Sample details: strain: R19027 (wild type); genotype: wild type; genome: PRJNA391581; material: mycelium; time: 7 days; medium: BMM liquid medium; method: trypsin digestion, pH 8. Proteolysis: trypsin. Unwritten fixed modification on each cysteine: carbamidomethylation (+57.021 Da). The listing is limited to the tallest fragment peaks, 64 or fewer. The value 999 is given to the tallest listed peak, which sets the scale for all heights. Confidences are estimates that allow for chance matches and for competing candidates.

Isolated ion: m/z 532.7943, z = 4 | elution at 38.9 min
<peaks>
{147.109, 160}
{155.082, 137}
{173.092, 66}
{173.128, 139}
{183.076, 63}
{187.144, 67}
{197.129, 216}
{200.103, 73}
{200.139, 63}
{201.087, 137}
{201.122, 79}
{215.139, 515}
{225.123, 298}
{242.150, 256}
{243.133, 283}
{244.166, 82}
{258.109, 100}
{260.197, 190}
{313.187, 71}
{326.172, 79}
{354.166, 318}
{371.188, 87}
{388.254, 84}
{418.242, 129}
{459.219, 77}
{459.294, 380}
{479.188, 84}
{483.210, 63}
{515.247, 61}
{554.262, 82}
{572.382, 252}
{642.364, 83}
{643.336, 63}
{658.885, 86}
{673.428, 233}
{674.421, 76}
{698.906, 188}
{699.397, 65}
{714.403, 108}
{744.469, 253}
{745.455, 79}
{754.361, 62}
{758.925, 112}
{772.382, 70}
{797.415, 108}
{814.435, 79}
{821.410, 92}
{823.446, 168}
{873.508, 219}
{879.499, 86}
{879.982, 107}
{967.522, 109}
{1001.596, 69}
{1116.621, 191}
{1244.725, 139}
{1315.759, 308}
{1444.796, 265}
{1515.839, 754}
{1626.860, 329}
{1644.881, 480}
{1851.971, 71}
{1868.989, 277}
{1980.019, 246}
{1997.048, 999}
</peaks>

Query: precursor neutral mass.
(m/z − 1.00728) × 4 = 2127.148 Da.

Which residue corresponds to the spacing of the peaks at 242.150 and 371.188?
It works out to 129.038, which fits glutamate (E) (residue mass 129.043).

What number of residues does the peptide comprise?
19 amino acid residues.

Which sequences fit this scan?
IQELEAEAKDKEATIAQLK (99%)

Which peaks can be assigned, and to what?
155.082 int. AT-H2O, 173.092 int. AT, 183.076 int. EA-H2O, 187.144 int. TI-CO, 197.129 int. TI-H2O, 200.103 int. AQ, 200.139 int. AK, 201.087 int. EA, 215.139 int. TI, 225.123 b2-NH3, 242.150 b2, 243.133 int. EL, 258.109 int. QE, 260.197 y2, 313.187 int. IAQ, 354.166 b3-NH3, 371.188 b3, 388.254 y3, 459.294 y4, 572.382 y5, 673.428 y6, 714.403 y13-NH3++, 744.469 y7, 814.435 y15-NH3++, 873.508 y8, 879.499 y16++, 1001.596 y9, 1116.621 y10, 1244.725 y11, 1315.759 y12, 1444.796 y13, 1515.839 y14, 1626.860 y15-H2O, 1644.881 y15, 1868.989 b17, 1997.048 y18-H2O

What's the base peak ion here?
m/z 1997.048 is due to y18-H2O, that is, the last 18 residues (QELEAEAKDKEATIAQLK), charge 1+ after loss of water.

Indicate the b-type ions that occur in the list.
b2, b3 and b17.